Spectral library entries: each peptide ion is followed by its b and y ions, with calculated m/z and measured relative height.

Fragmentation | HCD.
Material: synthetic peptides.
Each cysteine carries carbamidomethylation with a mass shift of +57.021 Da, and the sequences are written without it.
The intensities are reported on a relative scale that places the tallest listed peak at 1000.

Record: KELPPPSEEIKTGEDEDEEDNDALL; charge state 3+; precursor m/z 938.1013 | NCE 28
mz[132.102]=240 = y1
mz[245.186]=710 = y2
mz[258.145]=110 = b2
mz[371.229]=1000 = b3
mz[468.282]=200 = b4
mz[504.256]=80 = b9(2+)
mz[560.798]=70 = b10(2+)
mz[565.334]=100 = b5
mz[624.845]=50 = b11(2+)
mz[675.369]=110 = b12(2+)
mz[703.880]=70 = b13(2+)
mz[749.419]=80 = b7
mz[768.401]=180 = b14(2+)
mz[825.915]=180 = b15(2+)
mz[878.462]=160 = b8
mz[890.436]=180 = b16(2+)
mz[947.949]=350 = b17(2+)
mz[1007.504]=210 = b9
mz[1012.471]=510 = b18(2+)
mz[1033.432]=50 = y9
mz[1076.992]=360 = b19(2+)
mz[1120.589]=280 = b10
mz[1134.505]=350 = b20(2+)
mz[1191.527]=90 = b21(2+)
mz[1249.040]=300 = b22(2+)
mz[1284.559]=360 = b23(2+)

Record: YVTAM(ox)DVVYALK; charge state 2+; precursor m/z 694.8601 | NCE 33
mz[147.113]=380 = y1
mz[260.197]=290 = y2
mz[263.139]=840 = b2
mz[331.234]=340 = y3
mz[364.187]=230 = b3
mz[435.224]=60 = b4
mz[477.752]=200 = y8(2+)
mz[494.297]=790 = y4
mz[513.270]=50 = y9(2+)
mz[563.794]=100 = y10(2+)
mz[593.366]=430 = y5
mz[692.434]=300 = y6
mz[697.286]=40 = b6
mz[796.355]=110 = b7
mz[807.461]=560 = y7
mz[895.423]=40 = b8
mz[954.496]=610 = y8
mz[1025.534]=430 = y9
mz[1126.581]=1000 = y10

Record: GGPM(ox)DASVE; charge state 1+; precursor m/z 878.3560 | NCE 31
mz[212.103]=440 = b3
mz[359.138]=1000 = b4
mz[474.165]=860 = b5
mz[545.202]=780 = b6
mz[632.234]=590 = b7
mz[731.303]=260 = b8
mz[764.313]=620 = y7

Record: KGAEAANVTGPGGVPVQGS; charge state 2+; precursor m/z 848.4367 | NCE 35
mz[106.050]=130 = y1
mz[163.071]=10 = y2
mz[186.124]=20 = b2
mz[257.161]=30 = b3
mz[291.130]=580 = y3
mz[386.203]=50 = b4
mz[390.198]=60 = y4
mz[457.241]=80 = b5
mz[487.251]=1000 = y5
mz[498.759]=20 = b11(2+)
mz[527.270]=40 = b12(2+)
mz[528.278]=140 = b6
mz[555.781]=70 = b13(2+)
mz[586.320]=20 = y6
mz[605.315]=20 = b14(2+)
mz[642.321]=140 = b7
mz[741.389]=310 = b8
mz[767.405]=30 = b17(2+)
mz[797.415]=50 = y9
mz[842.437]=190 = b9
mz[854.437]=60 = y10
mz[899.458]=190 = b10
mz[996.511]=30 = b11
mz[1053.532]=30 = b12
mz[1110.554]=270 = b13
mz[1209.622]=480 = b14
mz[1405.743]=30 = b16

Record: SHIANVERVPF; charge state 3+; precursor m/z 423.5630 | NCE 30
mz[166.086]=510 = y1
mz[225.098]=1000 = b2
mz[262.135]=20 = b5(2+)
mz[263.139]=650 = y2
mz[338.182]=550 = b3
mz[362.207]=40 = y3
mz[373.713]=30 = y6(2+)
mz[409.219]=350 = b4
mz[454.241]=940 = b8(2+)
mz[503.775]=390 = b9(2+)
mz[518.309]=470 = y4
mz[523.262]=500 = b5
mz[552.301]=20 = b10(2+)
mz[622.331]=90 = b6
mz[647.351]=860 = y5
mz[746.420]=100 = y6
mz[907.474]=20 = b8

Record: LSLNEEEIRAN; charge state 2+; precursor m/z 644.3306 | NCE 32
mz[133.061]=40 = y1
mz[201.123]=310 = b2
mz[204.098]=20 = y2
mz[360.199]=290 = y3
mz[428.250]=40 = b4
mz[473.283]=340 = y4
mz[487.731]=20 = y8(2+)
mz[544.273]=40 = y9(2+)
mz[557.293]=30 = b5
mz[587.789]=20 = y10(2+)
mz[602.326]=430 = y5
mz[731.368]=690 = y6
mz[860.411]=670 = y7
mz[974.454]=1000 = y8
mz[1084.563]=20 = b9
mz[1087.538]=320 = y9
mz[1174.570]=310 = y10

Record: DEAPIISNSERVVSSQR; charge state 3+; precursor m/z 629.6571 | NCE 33
mz[175.119]=140 = y1
mz[245.077]=540 = b2
mz[316.114]=70 = b3
mz[390.210]=10 = y3
mz[413.167]=20 = b4
mz[416.243]=40 = y7(2+)
mz[477.242]=30 = y4
mz[524.281]=20 = y9(2+)
mz[576.310]=30 = y5
mz[581.302]=50 = y10(2+)
mz[624.818]=450 = y11(2+)
mz[675.378]=30 = y6
mz[681.360]=900 = y12(2+)
mz[737.902]=350 = y13(2+)
mz[786.429]=1000 = y14(2+)
mz[821.947]=200 = y15(2+)

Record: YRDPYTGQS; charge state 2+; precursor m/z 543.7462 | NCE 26
mz[106.050]=100 = y1
mz[234.108]=110 = y2
mz[291.130]=110 = y3
mz[320.172]=100 = b2
mz[392.178]=70 = y4
mz[398.685]=250 = b6(2+)
mz[427.196]=150 = b7(2+)
mz[435.199]=220 = b3
mz[491.225]=230 = b8(2+)
mz[532.251]=60 = b4
mz[695.315]=990 = b5
mz[767.321]=130 = y7
mz[796.362]=1000 = b6
mz[853.384]=590 = b7
mz[981.442]=210 = b8

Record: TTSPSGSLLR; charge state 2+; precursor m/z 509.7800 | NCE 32
mz[175.119]=120 = y1
mz[203.103]=150 = b2
mz[288.203]=30 = y2
mz[290.135]=10 = b3
mz[365.216]=540 = y7(2+)
mz[401.287]=20 = y3
mz[408.732]=140 = y8(2+)
mz[488.319]=50 = y4
mz[545.341]=300 = y5
mz[632.373]=520 = y6
mz[729.425]=1000 = y7
mz[816.457]=700 = y8
mz[917.505]=30 = y9

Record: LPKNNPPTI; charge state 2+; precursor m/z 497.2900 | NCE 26
mz[132.102]=80 = y1
mz[211.144]=50 = b2
mz[233.150]=40 = y2
mz[330.202]=110 = y3
mz[332.692]=50 = b6(2+)
mz[339.239]=20 = b3
mz[381.219]=70 = b7(2+)
mz[427.255]=330 = y4
mz[431.743]=380 = b8(2+)
mz[440.748]=1000 = y8(2+)
mz[453.282]=10 = b4
mz[541.298]=10 = y5
mz[567.325]=240 = b5
mz[655.341]=10 = y6
mz[664.378]=140 = b6
mz[761.430]=20 = b7
mz[783.436]=150 = y7
mz[862.478]=110 = b8
mz[880.489]=260 = y8

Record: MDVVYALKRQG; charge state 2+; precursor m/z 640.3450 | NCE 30
mz[204.098]=40 = y2
mz[247.075]=600 = b2
mz[336.711]=20 = y6(2+)
mz[346.143]=900 = b3
mz[360.199]=140 = y3
mz[418.243]=180 = y7(2+)
mz[445.212]=190 = b4
mz[467.777]=250 = y8(2+)
mz[488.294]=190 = y4
mz[517.311]=380 = y9(2+)
mz[538.800]=30 = b9(2+)
mz[574.825]=160 = y10(2+)
mz[601.378]=260 = y5
mz[602.829]=30 = b10(2+)
mz[608.275]=20 = b5
mz[672.415]=550 = y6
mz[679.312]=50 = b6
mz[835.478]=1000 = y7
mz[934.547]=380 = y8
mz[1033.615]=80 = y9
mz[1076.592]=20 = b9
mz[1148.642]=50 = y10

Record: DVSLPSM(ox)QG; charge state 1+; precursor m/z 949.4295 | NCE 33
mz[204.098]=80 = y2
mz[215.103]=70 = b2
mz[302.135]=110 = b3
mz[351.133]=230 = y3
mz[415.219]=10 = b4
mz[438.165]=110 = y4
mz[535.218]=1000 = y5
mz[648.302]=60 = y6

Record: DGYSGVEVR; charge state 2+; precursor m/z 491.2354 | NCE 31
mz[173.056]=50 = b2
mz[175.119]=50 = y1
mz[274.187]=120 = y2
mz[323.680]=20 = y6(2+)
mz[336.119]=100 = b3
mz[403.230]=110 = y3
mz[405.211]=20 = y7(2+)
mz[423.151]=30 = b4
mz[502.298]=90 = y4
mz[559.320]=460 = y5
mz[646.352]=1000 = y6
mz[809.415]=70 = y7

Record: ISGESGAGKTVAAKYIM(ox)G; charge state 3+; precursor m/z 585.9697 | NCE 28
mz[201.123]=220 = b2
mz[223.075]=100 = y2
mz[258.145]=10 = b3
mz[336.159]=50 = y3
mz[387.187]=30 = b4
mz[444.725]=20 = b10(2+)
mz[485.257]=10 = y9(2+)
mz[499.222]=40 = y4
mz[577.816]=20 = y11(2+)
mz[613.334]=10 = y12(2+)
mz[627.317]=30 = y5
mz[641.845]=60 = y13(2+)
mz[685.361]=180 = y14(2+)
mz[698.354]=70 = y6
mz[710.875]=40 = b15(2+)
mz[749.882]=40 = y15(2+)
mz[767.417]=10 = b16(2+)
mz[769.391]=180 = y7
mz[778.393]=590 = y16(2+)
mz[787.394]=40 = b9
mz[821.909]=1000 = y17(2+)
mz[868.460]=30 = y8
mz[888.442]=30 = b10
mz[969.507]=60 = y9
mz[1154.624]=20 = y11